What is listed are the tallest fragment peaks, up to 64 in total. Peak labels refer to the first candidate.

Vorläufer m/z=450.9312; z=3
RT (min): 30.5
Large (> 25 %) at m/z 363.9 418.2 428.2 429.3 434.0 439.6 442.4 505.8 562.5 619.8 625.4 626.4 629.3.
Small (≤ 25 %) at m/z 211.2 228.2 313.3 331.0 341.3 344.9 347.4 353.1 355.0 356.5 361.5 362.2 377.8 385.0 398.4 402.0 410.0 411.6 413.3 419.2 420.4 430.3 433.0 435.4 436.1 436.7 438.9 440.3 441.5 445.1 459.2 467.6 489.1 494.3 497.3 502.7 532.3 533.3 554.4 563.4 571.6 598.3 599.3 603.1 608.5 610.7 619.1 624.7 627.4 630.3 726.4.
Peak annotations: 347.4 y3 | 418.2 y4 | 532.3 y5 | 629.3 y6 | 726.4 y7 | 363.9 y7 2+ | 505.8 y9 2+ | 562.5 y10 2+ | 619.8 y11 2+ | 228.2 b2 | 341.3 b3 | 625.4 b5 | 362.2 b6 2+ | 313.3 b5 2+ or a3 | 445.1 parent-H2O 3+ | 533.3 y5 isotope | 626.4 b5 isotope | 630.3 y6 isotope
Interpretation: LNLRQPPNATAR [99%]
Precursor error: +14.0 ppm; Matched intensity: 47%; Measured neutral mass: 1349.772 Da; Order taken from the database: R4-Q5, T10-R12

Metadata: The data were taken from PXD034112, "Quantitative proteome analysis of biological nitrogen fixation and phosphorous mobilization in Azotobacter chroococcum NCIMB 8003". The sample: organism: Azotobacter chroococcum; strain: NCIMB 8003; material: cells. The digesting enzyme was trypsin. Setup: Orbitrap Fusion, CID. Fragment masses are of low resolution, good to about 0.5 m/z.